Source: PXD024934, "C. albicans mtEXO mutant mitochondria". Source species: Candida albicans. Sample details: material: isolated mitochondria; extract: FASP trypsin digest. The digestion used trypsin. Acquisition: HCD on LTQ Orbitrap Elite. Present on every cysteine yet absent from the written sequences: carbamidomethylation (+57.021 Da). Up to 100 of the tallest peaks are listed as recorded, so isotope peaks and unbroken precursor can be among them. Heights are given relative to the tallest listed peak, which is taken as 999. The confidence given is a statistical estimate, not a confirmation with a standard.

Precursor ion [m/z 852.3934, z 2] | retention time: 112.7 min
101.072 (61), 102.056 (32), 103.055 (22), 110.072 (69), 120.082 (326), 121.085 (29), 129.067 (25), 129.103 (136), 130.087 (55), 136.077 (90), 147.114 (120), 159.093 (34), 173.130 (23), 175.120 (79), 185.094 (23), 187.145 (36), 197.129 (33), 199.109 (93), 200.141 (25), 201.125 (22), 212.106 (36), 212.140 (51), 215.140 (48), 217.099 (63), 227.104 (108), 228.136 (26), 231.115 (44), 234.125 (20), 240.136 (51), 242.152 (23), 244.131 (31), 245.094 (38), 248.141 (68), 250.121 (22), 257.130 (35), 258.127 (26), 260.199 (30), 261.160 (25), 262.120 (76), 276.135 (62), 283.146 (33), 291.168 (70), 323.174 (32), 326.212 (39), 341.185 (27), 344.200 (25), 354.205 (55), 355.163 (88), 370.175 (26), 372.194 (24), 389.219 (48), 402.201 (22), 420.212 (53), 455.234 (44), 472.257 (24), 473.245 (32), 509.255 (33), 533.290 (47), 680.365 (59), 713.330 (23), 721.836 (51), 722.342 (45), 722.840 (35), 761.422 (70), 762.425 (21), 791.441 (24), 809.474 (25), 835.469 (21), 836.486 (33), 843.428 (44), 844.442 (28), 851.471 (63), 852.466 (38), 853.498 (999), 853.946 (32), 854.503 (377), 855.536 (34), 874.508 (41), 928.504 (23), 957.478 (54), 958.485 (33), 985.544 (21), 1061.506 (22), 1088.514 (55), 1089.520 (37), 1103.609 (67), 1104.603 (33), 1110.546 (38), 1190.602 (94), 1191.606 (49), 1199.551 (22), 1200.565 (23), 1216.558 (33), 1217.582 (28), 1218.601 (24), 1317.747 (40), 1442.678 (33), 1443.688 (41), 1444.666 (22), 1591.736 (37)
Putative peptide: FNPEQMNYFLEGSK - 99%
Calculated mass: 1702.7661 Da
Precursor error: +3.6 ppm
Intensity explained: 31%
Bond coverage: 9 of 13
Protein match: Acyl-coenzyme A oxidase (POX1-3, Q5AJD9)
Position in protein: 29-42
Precursor neutral mass: 1702.772 Da
Residues whose order the peaks leave open: F1-N2, P3-Q5, G12-S13
Interpreted peaks:
  101.072 immonium Q
  102.056 immonium E
  120.082 immonium F
  121.085 immonium F iso1
  129.103 y1-H2O
  130.087 y1-NH3
  136.077 immonium Y
  147.114 y1
  234.125 a2
  245.094 b2-NH3
  262.120 b2
  291.168 y3
  355.163 internal PEQ
  402.201 y4-H2O
  420.212 y4
  533.290 y5
  680.365 y6
  713.330 y12-NH3++
  721.836 y12++
  722.342 y12++ iso1
  722.840 y12++ iso2
  843.428 y7
  957.478 y8
  958.485 y8 iso1
  1088.514 y9
  1089.520 y9 iso1
  1199.551 y10-NH3
  1442.678 y12
  1443.688 y12 iso1